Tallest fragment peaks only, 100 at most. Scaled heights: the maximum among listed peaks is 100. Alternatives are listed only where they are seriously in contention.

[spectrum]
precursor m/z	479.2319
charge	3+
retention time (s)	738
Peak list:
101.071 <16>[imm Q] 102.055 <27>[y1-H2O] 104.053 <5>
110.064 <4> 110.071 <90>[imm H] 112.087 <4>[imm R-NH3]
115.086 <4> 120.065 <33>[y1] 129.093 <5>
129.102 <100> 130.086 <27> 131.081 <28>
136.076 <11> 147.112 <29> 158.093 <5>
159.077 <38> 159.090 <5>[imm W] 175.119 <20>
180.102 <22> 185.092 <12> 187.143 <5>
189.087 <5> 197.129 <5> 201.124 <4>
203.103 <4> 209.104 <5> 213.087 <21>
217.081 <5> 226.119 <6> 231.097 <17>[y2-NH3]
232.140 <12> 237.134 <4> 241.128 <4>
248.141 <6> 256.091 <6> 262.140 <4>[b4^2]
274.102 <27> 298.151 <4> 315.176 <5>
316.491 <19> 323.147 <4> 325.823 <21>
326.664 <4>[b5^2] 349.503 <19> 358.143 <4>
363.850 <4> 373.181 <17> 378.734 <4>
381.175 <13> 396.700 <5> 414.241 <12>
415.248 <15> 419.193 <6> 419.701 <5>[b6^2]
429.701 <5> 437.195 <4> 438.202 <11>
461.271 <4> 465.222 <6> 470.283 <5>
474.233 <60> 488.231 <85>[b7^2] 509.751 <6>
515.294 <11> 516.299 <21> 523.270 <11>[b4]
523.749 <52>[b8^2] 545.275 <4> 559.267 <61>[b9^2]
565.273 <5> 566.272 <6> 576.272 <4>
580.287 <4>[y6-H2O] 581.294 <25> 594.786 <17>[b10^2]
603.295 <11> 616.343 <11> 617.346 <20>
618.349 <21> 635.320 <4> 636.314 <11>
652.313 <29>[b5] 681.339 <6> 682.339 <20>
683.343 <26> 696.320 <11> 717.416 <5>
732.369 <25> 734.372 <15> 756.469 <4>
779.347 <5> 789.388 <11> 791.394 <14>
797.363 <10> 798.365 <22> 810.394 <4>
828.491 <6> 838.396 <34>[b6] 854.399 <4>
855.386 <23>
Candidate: RQTHEWHAAAQT
Confidence: secure
Modifications: none; Calculated monoisotopic mass: 1434.6753 Da; Mass error: -1.0 ppm; Intensity explained: 32%; Backbone bonds with an ion: 8 of 11; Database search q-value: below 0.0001; Observed mass: 1434.674 Da

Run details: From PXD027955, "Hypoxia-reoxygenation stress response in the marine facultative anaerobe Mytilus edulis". Species: Mytilus edulis. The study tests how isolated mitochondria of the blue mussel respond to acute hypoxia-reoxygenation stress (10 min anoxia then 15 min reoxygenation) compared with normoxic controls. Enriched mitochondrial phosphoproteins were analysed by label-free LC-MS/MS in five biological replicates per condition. The sample: material: digestive gland mitochondria; extract: phosphoprotein enrichment; treatment: normoxic control. Proteins were proteolysed with trypsin. Mass spectrometer used: Q Exactive.